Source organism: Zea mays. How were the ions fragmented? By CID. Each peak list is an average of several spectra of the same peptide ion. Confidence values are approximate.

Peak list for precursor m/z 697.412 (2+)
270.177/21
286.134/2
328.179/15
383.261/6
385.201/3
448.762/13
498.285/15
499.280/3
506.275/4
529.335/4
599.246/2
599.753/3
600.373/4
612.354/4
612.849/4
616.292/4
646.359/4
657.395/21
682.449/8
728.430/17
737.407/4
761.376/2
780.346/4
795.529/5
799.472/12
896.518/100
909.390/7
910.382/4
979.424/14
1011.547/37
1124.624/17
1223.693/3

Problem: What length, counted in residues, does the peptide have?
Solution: 15 residues long.

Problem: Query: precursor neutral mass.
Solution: Evaluating 2 × (m/z − 1.00728) gives 1392.809 Da.

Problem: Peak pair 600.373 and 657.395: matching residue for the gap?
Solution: A difference of 57.022 is observed; it matches glycine (G), residue mass 57.021.

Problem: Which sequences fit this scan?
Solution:
1) AVVLDPAAGALAGLR: 99%

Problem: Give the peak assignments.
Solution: 529.335: y5, 600.373: y6, 657.395: y7, 728.430: y8, 799.472: y9, 896.518: y10, 448.762: y10 2+, 1011.547: y11, 506.275: y11 2+, 1124.624: y12, 1223.693: y13, 612.354: y13 2+, 270.177: b3, 383.261: b4, 498.285: b5, 737.407: b8, 328.179: int(VLD), 499.280: b5 13C, 612.849: y13 2+ 13C

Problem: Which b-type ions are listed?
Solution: b3, b4, b5 and b8.